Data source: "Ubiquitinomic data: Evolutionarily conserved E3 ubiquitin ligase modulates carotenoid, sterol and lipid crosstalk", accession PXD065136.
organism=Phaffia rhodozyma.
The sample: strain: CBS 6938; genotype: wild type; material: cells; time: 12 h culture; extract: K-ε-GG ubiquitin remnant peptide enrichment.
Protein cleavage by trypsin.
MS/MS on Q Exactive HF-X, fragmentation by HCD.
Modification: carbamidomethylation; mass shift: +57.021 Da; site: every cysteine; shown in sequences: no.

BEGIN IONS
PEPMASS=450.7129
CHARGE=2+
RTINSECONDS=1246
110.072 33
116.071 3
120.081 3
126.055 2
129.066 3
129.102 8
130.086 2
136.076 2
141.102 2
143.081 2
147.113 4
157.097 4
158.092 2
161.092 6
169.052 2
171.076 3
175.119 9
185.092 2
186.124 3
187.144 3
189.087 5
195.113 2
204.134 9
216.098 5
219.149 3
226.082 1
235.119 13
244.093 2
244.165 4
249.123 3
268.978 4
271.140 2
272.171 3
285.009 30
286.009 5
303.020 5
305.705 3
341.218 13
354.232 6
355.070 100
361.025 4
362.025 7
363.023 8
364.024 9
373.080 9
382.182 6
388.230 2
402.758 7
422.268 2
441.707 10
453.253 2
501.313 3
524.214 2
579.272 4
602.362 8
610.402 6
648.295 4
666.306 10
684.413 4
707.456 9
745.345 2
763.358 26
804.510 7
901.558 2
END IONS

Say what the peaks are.
175.119: y1 | 579.272: y4 | 666.306: y5 | 763.358: y6 | 382.182: y6++ | 235.119: b2 | 158.092: y1-NH3 | 648.295: y5-H2O | 745.345: y6-H2O | 441.707: p-H2O++ | 110.072: imm H

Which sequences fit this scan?
1. HPSMCLR 95%

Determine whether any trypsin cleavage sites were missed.
No missed cleavages.

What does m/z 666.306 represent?
The m/z 666.306 peak is y5, meaning the last 5 residues (SMCLR), charge 1+.